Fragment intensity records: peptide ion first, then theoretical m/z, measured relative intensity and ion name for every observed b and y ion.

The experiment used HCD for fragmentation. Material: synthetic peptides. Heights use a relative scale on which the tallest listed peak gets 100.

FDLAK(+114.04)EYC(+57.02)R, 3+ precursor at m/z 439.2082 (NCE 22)
175.119: 9 y1
249.610: 6 y3²⁺
263.103: 58 b2
335.150: 30 y2
345.184: 12 b5²⁺
376.187: 23 b3
409.706: 9 b6²⁺
435.200: 65 y5²⁺
447.224: 10 b4
470.719: 58 y6²⁺
498.213: 67 y3
527.261: 100 y7²⁺
584.774: 55 y8²⁺
627.255: 73 y4
689.362: 5 b5
818.404: 6 b6
869.393: 7 y5
940.431: 5 y6

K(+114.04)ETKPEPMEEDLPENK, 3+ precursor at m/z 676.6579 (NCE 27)
147.113: 29 y1
244.129: 10 y4²⁺
261.156: 33 y2
372.188: 34 b2
414.217: 20 b6²⁺
462.743: 21 b7²⁺
487.251: 100 y4
528.263: 28 b8²⁺
592.784: 34 b9²⁺
600.335: 34 y5
601.274: 53 y10²⁺
657.306: 20 b10²⁺
714.819: 59 b11²⁺
771.361: 27 b12²⁺
827.426: 63 b6
828.893: 20 y14²⁺
844.405: 42 y7
884.409: 16 b14²⁺
973.447: 56 y8
1055.519: 13 b8
1104.488: 16 y9
1201.541: 25 y10

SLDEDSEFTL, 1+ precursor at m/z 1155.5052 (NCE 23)
233.150: 2 y2
316.150: 2 b3
380.218: 5 y3
445.193: 7 b4
509.261: 3 y4
560.220: 23 b5
596.293: 8 y5
647.252: 22 b6
711.320: 3 y6
776.294: 69 b7
840.362: 6 y7
923.363: 100 b8
955.389: 9 y8
1024.411: 77 b9

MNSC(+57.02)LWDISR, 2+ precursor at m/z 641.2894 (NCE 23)
175.119: 6 y1
246.091: 51 b2
262.151: 26 y2
333.123: 18 b3
375.235: 15 y3
490.262: 43 y4
493.153: 8 b4
518.748: 13 y8²⁺
575.769: 18 y9²⁺
606.237: 15 b5
676.341: 86 y5
789.425: 38 y6
792.317: 6 b6
907.344: 7 b7
949.456: 32 y7
1020.428: 5 b8
1036.488: 100 y8
1150.531: 24 y9

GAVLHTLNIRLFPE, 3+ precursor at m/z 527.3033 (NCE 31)
129.066: 6 b2
148.060: 7 y1
228.134: 14 b3
245.113: 77 y2
341.218: 3 b4
392.182: 3 y3
478.277: 6 b5
538.322: 28 b10²⁺
579.325: 4 b6
594.864: 52 b11²⁺
620.346: 7 y10²⁺
661.367: 5 y5
668.398: 100 b12²⁺
676.888: 4 y11²⁺
692.409: 2 b7
726.422: 5 y12²⁺
774.451: 2 y6
806.452: 2 b8
888.494: 5 y7
1001.578: 3 y8
1102.625: 4 y9

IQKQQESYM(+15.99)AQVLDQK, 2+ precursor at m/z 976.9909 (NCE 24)
242.150: 26 b2
275.171: 84 y2
370.245: 16 b3
390.198: 28 y3
498.303: 21 b4
503.282: 26 y4
602.351: 19 y5
626.362: 12 b5
730.409: 5 y6
755.405: 19 b6
801.446: 5 y7
842.437: 5 b7
856.420: 100 y14²⁺
903.938: 7 b15²⁺
920.449: 14 y15²⁺
948.482: 17 y8
1005.500: 7 b8
1111.545: 14 y9
1198.577: 31 y10
1223.573: 5 b10
1327.620: 14 y11
1351.631: 5 b11
1450.699: 14 b12
1563.784: 7 b13
1583.737: 5 y13
1678.811: 19 b14

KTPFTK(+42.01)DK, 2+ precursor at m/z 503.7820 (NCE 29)
147.113: 3 y1
230.150: 17 b2
262.140: 1 y2
389.211: 32 y6²⁺
430.729: 2 b7²⁺
432.245: 4 y3
439.735: 5 y7²⁺
533.293: 9 y4
680.361: 6 y5
777.414: 100 y6
860.451: 7 b7
878.462: 17 y7

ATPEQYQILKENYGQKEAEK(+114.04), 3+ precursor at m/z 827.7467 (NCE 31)
173.092: 41 b2
261.156: 77 y1
390.198: 15 y2
461.235: 19 y3
590.278: 12 y4
718.373: 27 y5
719.352: 32 y11²⁺
775.894: 22 y12²⁺
832.436: 16 y13²⁺
846.432: 16 y6
896.465: 17 y14²⁺
903.453: 61 y7
977.997: 45 y15²⁺
1042.026: 33 y16²⁺
1066.516: 32 y8
1106.548: 40 y17²⁺
1155.074: 100 y18²⁺
1180.559: 24 y9
1309.602: 25 y10
1437.697: 21 y11
1550.781: 18 y12

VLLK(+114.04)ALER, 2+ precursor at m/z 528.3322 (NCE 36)
175.119: 17 y1
213.160: 33 b2
304.162: 7 y2
365.714: 5 y5²⁺
417.246: 11 y3
422.256: 15 y6²⁺
478.798: 5 y7²⁺
488.283: 53 y4
730.421: 65 y5
843.505: 100 y6
956.589: 19 y7

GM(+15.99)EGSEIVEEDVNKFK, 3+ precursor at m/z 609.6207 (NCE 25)
147.113: 2 y1
205.064: 22 b2
294.181: 2 y2
334.107: 6 b3
440.232: 1 y7²⁺
504.753: 3 y8²⁺
536.319: 2 y4
554.288: 6 y9²⁺
610.830: 5 y10²⁺
635.388: 2 y5
675.351: 7 y11²⁺
718.867: 7 y12²⁺
720.287: 2 b7
747.378: 44 y13²⁺
750.414: 3 y6
811.899: 100 y14²⁺
879.457: 4 y7
1008.500: 7 y8
1107.568: 4 y9

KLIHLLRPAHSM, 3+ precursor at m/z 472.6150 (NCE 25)
150.058: 14 y1
237.090: 53 y2
242.186: 7 b2
355.270: 4 b3
374.149: 3 y3
406.216: 4 y7²⁺
437.803: 7 b7²⁺
462.758: 6 y8²⁺
492.329: 3 b4
521.848: 7 b9²⁺
531.287: 50 y9²⁺
542.239: 7 y5
587.829: 94 y10²⁺
590.377: 85 b10²⁺
633.893: 14 b11²⁺
644.371: 100 y11²⁺
698.340: 3 y6
811.424: 9 y7
924.508: 7 y8

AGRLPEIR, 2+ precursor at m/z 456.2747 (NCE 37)
129.066: 9 b2
175.119: 64 y1
248.156: 4 b5²⁺
285.167: 25 b3
288.203: 96 y2
369.219: 2 b7²⁺
398.251: 11 b4
417.246: 3 y3
495.304: 3 b5
514.298: 61 y4
624.346: 100 b6
627.382: 23 y5
737.430: 9 b7

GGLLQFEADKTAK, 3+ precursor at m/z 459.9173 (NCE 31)
115.050: 10 b2
147.113: 19 y1
218.150: 10 y2
228.134: 59 b3
317.182: 8 y6²⁺
319.198: 14 y3
341.218: 5 b4
381.703: 5 y7²⁺
447.293: 24 y4
455.237: 44 y8²⁺
519.267: 36 y9²⁺
562.320: 17 y5
575.809: 83 y10²⁺
632.351: 8 y11²⁺
633.357: 53 y6
745.388: 5 b7
762.399: 49 y7
909.468: 100 y8
1037.526: 7 y9

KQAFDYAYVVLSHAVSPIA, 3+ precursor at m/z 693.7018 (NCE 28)
110.071: 4 imm. H
203.139: 10 y2
300.192: 39 y3
328.198: 1 b3
387.224: 41 y4
412.701: 2 b7²⁺
494.232: 7 b8²⁺
543.766: 9 b9²⁺
590.293: 3 b5
593.301: 5 b10²⁺
649.843: 2 b11²⁺
694.388: 21 y7
753.357: 6 b6
761.888: 12 b13²⁺
781.420: 3 y8
797.407: 47 b14²⁺
824.394: 13 b7
846.941: 66 b15²⁺
876.454: 4 y16²⁺
890.457: 100 b16²⁺
894.504: 3 y9
938.983: 2 b17²⁺
987.457: 11 b8
993.573: 4 y10
995.525: 6 b18²⁺
1086.526: 6 b9
1185.594: 3 b10
1385.710: 1 b12